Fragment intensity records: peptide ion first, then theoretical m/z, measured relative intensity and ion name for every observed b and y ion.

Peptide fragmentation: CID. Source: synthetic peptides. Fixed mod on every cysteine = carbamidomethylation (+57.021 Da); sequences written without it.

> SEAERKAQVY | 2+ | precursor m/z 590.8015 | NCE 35
1) (182.0812;82) y1
2) (217.0819;364) b2
3) (281.1496;153) y2
4) (288.1190;129) b3
5) (351.1825;12) b6^2+
6) (382.7243;59) y6^2+
7) (386.7010;35) b7^2+
8) (409.2082;47) y3
9) (417.1616;82) b4
10) (447.2456;35) y7^2+
11) (450.7303;212) b8^2+
12) (480.2453;24) y4
13) (482.7642;846) y8^2+
14) (500.2645;999) b9^2+
15) (547.2855;47) y9^2+
16) (573.2627;317) b5
17) (608.3402;47) y5
18) (701.3577;270) b6
19) (764.4413;235) y6
20) (772.3948;259) b7
21) (893.4839;59) y7
22) (900.4534;306) b8
23) (964.5211;129) y8
24) (999.5218;24) b9

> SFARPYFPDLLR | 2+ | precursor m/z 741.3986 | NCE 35
1) (235.1077;30) b2
2) (288.2030;10) y2
3) (306.1448;20) b3
4) (401.2871;609) y3
5) (462.2459;190) b4
6) (510.7793;30) y8^2+
7) (541.2587;20) b9^2+
8) (588.8298;10) y9^2+
9) (597.8007;30) b10^2+
10) (613.3668;110) y5
11) (624.3484;20) y10^2+
12) (722.3621;30) b6
13) (760.4352;50) y6
14) (869.4304;150) b7
15) (923.4985;30) y7
16) (1020.5513;679) y8
17) (1081.5101;999) b9
18) (1194.5942;80) b10
19) (1307.6783;140) b11

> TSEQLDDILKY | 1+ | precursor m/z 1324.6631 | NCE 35
1) (423.2602;60) y3
2) (446.1881;120) b4
3) (536.3442;180) y4
4) (559.2722;180) b5
5) (651.3712;500) y5
6) (674.2991;300) b6
7) (766.3981;250) y6
8) (789.3261;539) b7
9) (879.4822;130) y7
10) (902.4102;999) b8
11) (1007.5408;150) y8
12) (1015.4942;769) b9
13) (1136.5834;120) y9
14) (1143.5892;120) b10
15) (1223.6154;50) y10

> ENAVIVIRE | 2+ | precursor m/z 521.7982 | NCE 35
1) (244.0928;40) b2
2) (304.1616;320) y2
3) (315.1299;100) b3
4) (364.7369;20) y6^2+
5) (400.2554;10) y7^2+
6) (414.1983;200) b4
7) (417.2456;400) y3
8) (448.2716;210) b8^2+
9) (457.2769;20) y8^2+
10) (516.3140;549) y4
11) (626.3508;80) b6
12) (629.3981;999) y5
13) (728.4665;200) y6
14) (739.4349;60) b7
15) (799.5036;120) y7
16) (895.5359;70) b8

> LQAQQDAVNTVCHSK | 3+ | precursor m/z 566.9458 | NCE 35
1) (242.1499;80) b2
2) (313.1870;20) b3
3) (423.2003;20) y7^2+
4) (508.2531;20) y9^2+
5) (531.2344;30) y4
6) (630.3028;60) y5
7) (684.3311;20) b6
8) (693.8251;50) y12^2+
9) (729.3437;999) y13^2+
10) (731.3505;20) y6
11) (755.3682;20) b7
12) (793.3730;40) y14^2+
13) (845.3934;40) y7

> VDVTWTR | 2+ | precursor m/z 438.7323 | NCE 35
1) (175.1190;30) y1
2) (215.1026;420) b2
3) (276.1666;130) y2
4) (314.1711;280) b3
5) (331.6847;120) y5^2+
6) (415.2187;210) b4
7) (462.2459;500) y3
8) (563.2936;819) y4
9) (601.2980;50) b5
10) (662.3621;999) y5
11) (702.3457;20) b6
12) (777.3890;140) y6

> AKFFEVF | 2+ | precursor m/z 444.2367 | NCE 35
1) (166.0863;480) y1
2) (200.1394;130) b2
3) (265.1547;130) y2
4) (347.2078;70) b3
5) (361.6972;80) b6^2+
6) (394.1973;170) y3
7) (408.7182;20) y6^2+
8) (494.2762;200) b4
9) (541.2657;40) y4
10) (623.3188;150) b5
11) (688.3341;300) y5
12) (722.3872;999) b6
13) (816.4291;10) y6

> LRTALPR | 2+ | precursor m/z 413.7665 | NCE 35
1) (175.1190;210) y1
2) (228.6501;30) y4^2+
3) (270.1924;200) b2
4) (272.1717;220) y2
5) (326.7107;20) b6^2+
6) (357.2245;140) y6^2+
7) (371.2401;80) b3
8) (385.2558;150) y3
9) (442.2773;80) b4
10) (456.2929;240) y4
11) (555.3613;859) b5
12) (557.3406;999) y5
13) (652.4141;140) b6